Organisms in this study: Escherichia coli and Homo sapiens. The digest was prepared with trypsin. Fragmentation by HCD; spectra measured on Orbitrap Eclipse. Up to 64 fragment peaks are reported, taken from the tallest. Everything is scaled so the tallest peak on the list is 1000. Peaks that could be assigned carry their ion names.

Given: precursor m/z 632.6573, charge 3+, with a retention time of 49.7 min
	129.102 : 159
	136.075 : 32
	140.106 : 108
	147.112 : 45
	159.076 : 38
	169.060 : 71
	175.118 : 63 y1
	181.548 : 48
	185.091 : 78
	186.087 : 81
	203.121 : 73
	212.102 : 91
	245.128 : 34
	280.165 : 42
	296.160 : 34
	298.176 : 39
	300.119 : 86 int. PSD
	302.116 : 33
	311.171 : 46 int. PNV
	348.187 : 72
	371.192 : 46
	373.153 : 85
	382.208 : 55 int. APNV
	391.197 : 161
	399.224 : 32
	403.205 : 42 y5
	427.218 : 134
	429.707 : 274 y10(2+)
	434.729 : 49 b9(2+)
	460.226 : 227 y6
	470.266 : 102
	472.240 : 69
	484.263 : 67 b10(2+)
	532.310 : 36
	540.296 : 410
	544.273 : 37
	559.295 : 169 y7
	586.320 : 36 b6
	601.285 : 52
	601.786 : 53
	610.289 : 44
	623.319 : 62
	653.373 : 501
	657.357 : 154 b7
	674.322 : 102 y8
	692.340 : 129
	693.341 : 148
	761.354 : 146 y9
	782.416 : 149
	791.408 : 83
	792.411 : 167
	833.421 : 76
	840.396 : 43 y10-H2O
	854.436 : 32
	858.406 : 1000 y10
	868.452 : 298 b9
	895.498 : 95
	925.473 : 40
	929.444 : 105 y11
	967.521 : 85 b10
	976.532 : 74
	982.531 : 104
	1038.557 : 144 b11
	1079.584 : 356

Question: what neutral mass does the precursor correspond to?
Computed: 1894.950 Da. Method: (m/z − 1.00728) × 3.

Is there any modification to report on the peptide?
No.

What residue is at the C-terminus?
Arginine, R.

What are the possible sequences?
IKTDGAAPNVAPSDVGGGGGR
Posterior probability: 99%
Another precursor seems to contribute: GQPSLEPAAAAPR, charge 2, m/z 632.83; its peaks: b2 186.087, y7 653.373, y8 782.416, y9 895.498, y10 982.531, y11 1079.584